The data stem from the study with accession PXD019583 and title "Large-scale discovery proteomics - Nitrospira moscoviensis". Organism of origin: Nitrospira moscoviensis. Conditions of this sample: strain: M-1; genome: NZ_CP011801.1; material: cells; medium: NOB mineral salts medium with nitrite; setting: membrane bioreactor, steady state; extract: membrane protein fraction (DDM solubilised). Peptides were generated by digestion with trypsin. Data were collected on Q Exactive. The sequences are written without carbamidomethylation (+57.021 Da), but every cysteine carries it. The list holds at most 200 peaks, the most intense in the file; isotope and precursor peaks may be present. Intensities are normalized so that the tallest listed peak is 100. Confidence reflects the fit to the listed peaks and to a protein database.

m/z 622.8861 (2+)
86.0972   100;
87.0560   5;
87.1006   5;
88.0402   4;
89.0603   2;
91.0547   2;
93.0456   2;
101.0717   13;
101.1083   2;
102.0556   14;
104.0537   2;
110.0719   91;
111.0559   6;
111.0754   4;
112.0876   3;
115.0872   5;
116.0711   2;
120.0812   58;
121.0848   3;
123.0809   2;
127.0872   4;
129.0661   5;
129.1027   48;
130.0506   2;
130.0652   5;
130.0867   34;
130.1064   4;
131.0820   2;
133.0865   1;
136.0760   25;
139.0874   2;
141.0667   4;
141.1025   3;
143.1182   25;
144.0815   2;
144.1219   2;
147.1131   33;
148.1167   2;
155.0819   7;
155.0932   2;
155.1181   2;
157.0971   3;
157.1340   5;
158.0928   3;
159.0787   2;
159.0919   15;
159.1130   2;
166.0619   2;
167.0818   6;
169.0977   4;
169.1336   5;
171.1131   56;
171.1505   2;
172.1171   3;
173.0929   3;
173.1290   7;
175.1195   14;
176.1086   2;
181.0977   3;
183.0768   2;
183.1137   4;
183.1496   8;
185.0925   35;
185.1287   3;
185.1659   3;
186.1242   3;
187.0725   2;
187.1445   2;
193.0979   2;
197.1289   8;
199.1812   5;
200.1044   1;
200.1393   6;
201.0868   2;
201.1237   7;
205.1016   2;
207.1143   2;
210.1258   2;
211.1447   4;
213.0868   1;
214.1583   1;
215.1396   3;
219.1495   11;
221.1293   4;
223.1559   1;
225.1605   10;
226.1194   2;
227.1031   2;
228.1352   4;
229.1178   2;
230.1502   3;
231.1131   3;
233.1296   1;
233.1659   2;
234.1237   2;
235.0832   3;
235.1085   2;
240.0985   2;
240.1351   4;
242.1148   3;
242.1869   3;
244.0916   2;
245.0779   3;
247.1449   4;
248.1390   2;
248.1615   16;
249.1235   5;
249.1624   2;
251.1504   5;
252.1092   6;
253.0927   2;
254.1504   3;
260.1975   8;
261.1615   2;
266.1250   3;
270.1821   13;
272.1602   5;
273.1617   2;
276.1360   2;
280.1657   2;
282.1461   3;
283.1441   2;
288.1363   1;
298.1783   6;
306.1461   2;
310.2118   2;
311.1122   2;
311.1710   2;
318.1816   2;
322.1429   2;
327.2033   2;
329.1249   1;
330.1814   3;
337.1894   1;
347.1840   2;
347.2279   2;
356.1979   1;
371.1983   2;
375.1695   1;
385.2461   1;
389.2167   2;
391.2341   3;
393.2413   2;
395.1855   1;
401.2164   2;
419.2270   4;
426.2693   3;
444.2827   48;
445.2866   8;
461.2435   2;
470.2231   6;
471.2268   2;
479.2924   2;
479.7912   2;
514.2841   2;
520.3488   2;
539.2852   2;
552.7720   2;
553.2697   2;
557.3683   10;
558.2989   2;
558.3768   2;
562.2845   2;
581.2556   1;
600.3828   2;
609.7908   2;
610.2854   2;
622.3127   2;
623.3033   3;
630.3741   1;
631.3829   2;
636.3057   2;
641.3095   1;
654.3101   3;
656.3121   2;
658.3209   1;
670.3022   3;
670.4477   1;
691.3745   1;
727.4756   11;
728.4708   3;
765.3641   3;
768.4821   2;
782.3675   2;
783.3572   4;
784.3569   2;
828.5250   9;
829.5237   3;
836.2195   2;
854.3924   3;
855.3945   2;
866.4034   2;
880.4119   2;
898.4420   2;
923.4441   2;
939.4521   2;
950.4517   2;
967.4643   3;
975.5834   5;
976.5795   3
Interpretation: VAVFTGILPVTK
Conf.: 0.99
PTMs: none; Mass error: +2.9 ppm; Explained intensity: 53%; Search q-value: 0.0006; Protein match: Putative Peptidase M48, Ste24p (NITMOv2_3322, A0A0K2GFH7); Residues: 133-144; Residues the ladder does not order: V1-A2
Peak labels:
ion	m/z
Imm-L/I	86.10
Imm-L/I iso1	87.10
Imm-K	101.11
Imm-F	120.08
Imm-F iso1	121.08
y1-H2O	129.10
y1-NH3	130.09
internal TG-CO	131.08
internal TG-H2O	141.07
a2	143.12
a2 iso1	144.12
y1	147.11
y1 iso1	148.12
internal TG	159.08
internal PV-CO	169.13
b2	171.11
b2 iso1	172.12
internal VT-CO	173.13
internal VT-H2O	183.11
internal LP-CO	183.15
internal PV	197.13
internal VT	201.12
internal LP	211.14
internal VF-CO	219.15
internal FT-CO	221.13
y2-H2O	230.15
internal FT-H2O	231.11
a3	242.19
internal VF	247.14
y2	248.16
internal FT	249.12
y2 iso1	249.16
internal TGI-H2O	254.15
b3	270.18
internal TGI	272.16
internal PVT-H2O	280.17
internal FTG-H2O	288.14
internal PVT	298.18
internal FTG	306.15
internal LPV	310.21
internal AVF	318.18
y3	347.23
internal TGIL	385.25
internal AVFT	419.23
y4-H2O	426.27
y4	444.28
y4 iso1	445.29
y9-H2O^2	479.29
y9-H2O^2 iso1	479.79
y5	557.37
y5 iso1	558.38
y6	670.45
y7	727.48
y8	828.53
y8 iso1	829.52
y9	975.58
y9 iso1	976.58